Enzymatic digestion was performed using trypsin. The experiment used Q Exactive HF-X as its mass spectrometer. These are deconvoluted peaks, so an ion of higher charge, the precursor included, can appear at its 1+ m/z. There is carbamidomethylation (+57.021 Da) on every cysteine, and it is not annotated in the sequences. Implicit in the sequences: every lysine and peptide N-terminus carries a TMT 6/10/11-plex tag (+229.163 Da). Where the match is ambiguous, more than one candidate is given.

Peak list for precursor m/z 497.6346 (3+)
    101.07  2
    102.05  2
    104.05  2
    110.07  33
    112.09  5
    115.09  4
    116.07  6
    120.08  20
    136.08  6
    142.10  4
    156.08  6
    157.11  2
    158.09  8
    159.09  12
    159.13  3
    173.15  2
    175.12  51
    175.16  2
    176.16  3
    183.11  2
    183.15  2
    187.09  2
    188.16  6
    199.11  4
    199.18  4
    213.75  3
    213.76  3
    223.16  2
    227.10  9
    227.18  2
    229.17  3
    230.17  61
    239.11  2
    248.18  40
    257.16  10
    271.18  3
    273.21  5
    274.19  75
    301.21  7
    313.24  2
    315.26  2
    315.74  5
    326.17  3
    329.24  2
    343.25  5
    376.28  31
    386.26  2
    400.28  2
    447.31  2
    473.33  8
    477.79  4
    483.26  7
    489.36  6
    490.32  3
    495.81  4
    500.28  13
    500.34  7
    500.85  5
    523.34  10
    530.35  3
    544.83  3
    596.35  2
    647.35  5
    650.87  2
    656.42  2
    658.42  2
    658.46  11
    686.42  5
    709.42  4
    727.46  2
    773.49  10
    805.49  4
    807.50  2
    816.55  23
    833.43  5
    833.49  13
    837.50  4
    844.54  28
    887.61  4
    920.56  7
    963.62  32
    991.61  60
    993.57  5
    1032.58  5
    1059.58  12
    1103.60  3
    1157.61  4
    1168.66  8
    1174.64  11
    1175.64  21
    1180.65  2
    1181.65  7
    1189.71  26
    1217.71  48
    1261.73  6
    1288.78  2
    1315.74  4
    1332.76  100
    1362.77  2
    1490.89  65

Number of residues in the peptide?
Peptide length = 8 residues.

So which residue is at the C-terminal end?
R, arginine.

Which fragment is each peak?
y1 +R (175.12); y2 +V (274.19); y4 +PE (500.28); y5 +F (647.35); y6 +W (833.43); b1 +A (301.21); b2 +K (658.46); b3 +W (844.54); b4 +F (991.61); b5++ +P (544.83); b6 +E (1217.71); y1-H2O (157.11); y1-NH3 (158.09); y2-NH3 (257.16); y4-NH3 (483.26); a1 (273.21); a3 (816.55); a4 (963.62); a6 (1189.71); p (1490.89); PEV internal (326.17); immonium E (102.05); immonium R-NH3 (112.09); immonium F (120.08); immonium W (159.09); cleaved tag (230.17)

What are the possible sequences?
#1 AKWFPEVR	0.99

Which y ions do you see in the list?
y1, y2, y4, y5 and y6.

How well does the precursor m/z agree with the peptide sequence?
Taking 497.6343 as the calculated m/z, the error equals +0.6 ppm.